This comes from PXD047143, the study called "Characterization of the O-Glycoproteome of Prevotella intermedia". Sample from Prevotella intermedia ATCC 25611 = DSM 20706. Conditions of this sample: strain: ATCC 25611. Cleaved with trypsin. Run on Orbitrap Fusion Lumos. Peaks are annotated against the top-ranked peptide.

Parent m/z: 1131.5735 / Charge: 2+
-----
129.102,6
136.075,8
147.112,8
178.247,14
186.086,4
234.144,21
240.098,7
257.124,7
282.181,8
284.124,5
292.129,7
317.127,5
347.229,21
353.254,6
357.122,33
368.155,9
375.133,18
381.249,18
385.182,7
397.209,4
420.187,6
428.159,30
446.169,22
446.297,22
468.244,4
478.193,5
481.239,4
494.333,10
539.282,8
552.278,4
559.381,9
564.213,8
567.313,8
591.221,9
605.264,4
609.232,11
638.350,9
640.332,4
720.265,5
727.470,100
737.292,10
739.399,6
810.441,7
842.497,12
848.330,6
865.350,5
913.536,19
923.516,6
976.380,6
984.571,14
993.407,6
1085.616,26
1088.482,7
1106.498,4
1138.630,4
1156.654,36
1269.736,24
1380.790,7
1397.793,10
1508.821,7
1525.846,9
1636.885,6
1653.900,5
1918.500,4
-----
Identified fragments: y1 147.112; y2 234.144; y3 347.229; y4 446.297; y5 559.381; y7 727.470; y8 842.497; y9 913.536; y10 984.571; y11 1085.616; y12 1156.654; y13 1269.736; y14 1397.793; y15 1525.846; y16 1653.900; b3 375.133; b4 446.169; b5 609.232; b6 737.292; b7 865.350; b8 993.407; b9 1106.498; y1-H2O 129.102; y15-NH3 1508.821; y16-NH3 1636.885; b3-H2O 357.122; b4-H2O 428.159; b5-H2O 591.221; b6-NH3 720.265; b7-NH3 848.330; b8-NH3 976.380; b9-H2O 1088.482; internal-NA 186.086; internal-QQ 257.124; internal-PAL 282.181; internal-ADP 284.124; internal-YQ 292.129; internal-MNA 317.127; internal-PALV 381.249; internal-QQQ 385.182; internal-DPAL 397.209; internal-YQQ 420.187; internal-PALVI 494.333; imm. Y 136.075
Peptide call: EMNAYQQQLATAADPALVISK
Est. probability: 99%
Mods: none; Chemical formula: C98H160N26O33S; Calculated monoisotopic mass: 2261.1362 Da; Error: -1.7 ppm; Measured neutral mass: 2261.132 Da; Order not fixed by the main ion series: E1-N3, P15-A16